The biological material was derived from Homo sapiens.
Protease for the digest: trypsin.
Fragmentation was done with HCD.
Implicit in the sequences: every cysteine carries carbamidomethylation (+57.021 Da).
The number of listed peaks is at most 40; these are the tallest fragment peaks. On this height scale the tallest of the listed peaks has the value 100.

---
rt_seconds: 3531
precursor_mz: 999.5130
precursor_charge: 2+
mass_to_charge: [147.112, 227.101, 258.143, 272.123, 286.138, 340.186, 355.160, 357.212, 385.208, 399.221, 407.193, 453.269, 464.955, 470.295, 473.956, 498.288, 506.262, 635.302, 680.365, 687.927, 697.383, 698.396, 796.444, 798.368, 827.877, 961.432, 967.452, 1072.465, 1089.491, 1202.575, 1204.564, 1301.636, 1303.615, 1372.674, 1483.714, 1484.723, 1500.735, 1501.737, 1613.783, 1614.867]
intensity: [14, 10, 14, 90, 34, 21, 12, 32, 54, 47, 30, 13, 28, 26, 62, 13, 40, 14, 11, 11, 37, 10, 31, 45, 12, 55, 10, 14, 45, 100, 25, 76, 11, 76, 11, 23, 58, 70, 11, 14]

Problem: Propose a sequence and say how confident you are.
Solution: VGDLLQAVLQYYEVMEK
Probability: 99%

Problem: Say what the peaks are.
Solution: 147.112 is y1, 258.143 is y2-H2O, 272.123 is b3, 286.138 is int GDL, 357.212 is a4, 385.208 is b4, 399.221 is int GDLL, 407.193 is y3, 470.295 is a5, 498.288 is b5, 506.262 is y4, 635.302 is y5, 680.365 is b7-NH3, 697.383 is b7, 796.444 is b8, 798.368 is y6, 961.432 is y7, 1072.465 is y8-NH3, 1089.491 is y8, 1202.575 is y9, 1301.636 is y10, 1372.674 is y11, 1483.714 is y12-NH3, 1500.735 is y12, 1501.737 is y12 13C

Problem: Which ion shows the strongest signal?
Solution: The peak at m/z 1202.575 is the ion y9, which here means the last 9 residues (LQYYEVMEK), charge 1+.

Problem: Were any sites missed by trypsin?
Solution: None were missed.

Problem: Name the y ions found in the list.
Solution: y1, y3, y4, y5, y6, y7, y8, y9, y10, y11 and y12.

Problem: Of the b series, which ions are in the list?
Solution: b3, b4, b5, b7 and b8.